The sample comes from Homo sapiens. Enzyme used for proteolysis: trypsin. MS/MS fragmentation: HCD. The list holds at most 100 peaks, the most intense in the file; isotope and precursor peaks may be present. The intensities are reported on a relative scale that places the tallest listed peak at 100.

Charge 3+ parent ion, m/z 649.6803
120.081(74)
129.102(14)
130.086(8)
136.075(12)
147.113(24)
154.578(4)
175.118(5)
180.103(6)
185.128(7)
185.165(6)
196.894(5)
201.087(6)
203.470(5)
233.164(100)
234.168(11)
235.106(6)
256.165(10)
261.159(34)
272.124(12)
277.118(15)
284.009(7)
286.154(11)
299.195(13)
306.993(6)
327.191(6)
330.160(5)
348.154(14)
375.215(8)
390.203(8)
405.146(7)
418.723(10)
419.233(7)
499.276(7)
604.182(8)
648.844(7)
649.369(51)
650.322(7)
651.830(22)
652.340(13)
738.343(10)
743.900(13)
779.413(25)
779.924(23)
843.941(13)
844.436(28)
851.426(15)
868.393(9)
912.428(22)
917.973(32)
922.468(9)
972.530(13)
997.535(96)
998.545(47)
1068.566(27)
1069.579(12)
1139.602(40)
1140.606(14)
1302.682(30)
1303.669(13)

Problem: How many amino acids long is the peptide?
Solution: Length: 17 residues.

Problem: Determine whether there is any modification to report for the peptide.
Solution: Yes. To be listed: deamidation on Q3.

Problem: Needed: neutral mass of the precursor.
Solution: 1946.019 Da. Working: subtract the proton mass 1.00728 from the m/z, then multiply by 3.

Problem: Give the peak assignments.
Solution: 120.081 [F immonium] | 129.102 [y1-H2O] | 130.086 [y1-NH3] | 136.075 [Y immonium] | 147.113 [y1] | 185.128 [internal AL] | 201.087 [internal Q(+0.98)A] | 233.164 [a2] | 234.168 [a2 13C] | 235.106 [internal YA] | 256.165 [internal AAL] | 261.159 [b2] | 272.124 [internal Q(+0.98)AA] | 277.118 [internal FQ(+0.98)] | 348.154 [internal FQ(+0.98)A] | 390.203 [b3] | 499.276 [y8++] | 651.830 [y11++] | 738.343 [internal PYKSDF] | 743.900 [y13++] | 779.413 [y14++] | 843.941 [y15++] | 844.436 [b15++] | 997.535 [y8] | 998.545 [y8 13C] | 1068.566 [y9] | 1139.602 [y10] | 1140.606 [y10 13C] | 1302.682 [y11]

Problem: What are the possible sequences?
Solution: IFQ(+0.98)AALYAAPYKSDFLK (confidence 0.99)

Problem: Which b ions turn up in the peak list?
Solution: b2, b3 and b15.

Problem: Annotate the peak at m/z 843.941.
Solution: The peak at m/z 843.941 comes from y15++, that is, the last 15 residues (QAALYAAPYKSDFLK), charge 2+.

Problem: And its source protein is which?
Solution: Glycolipid transfer protein (GLTP, Q9NZD2), residues 147 to 163.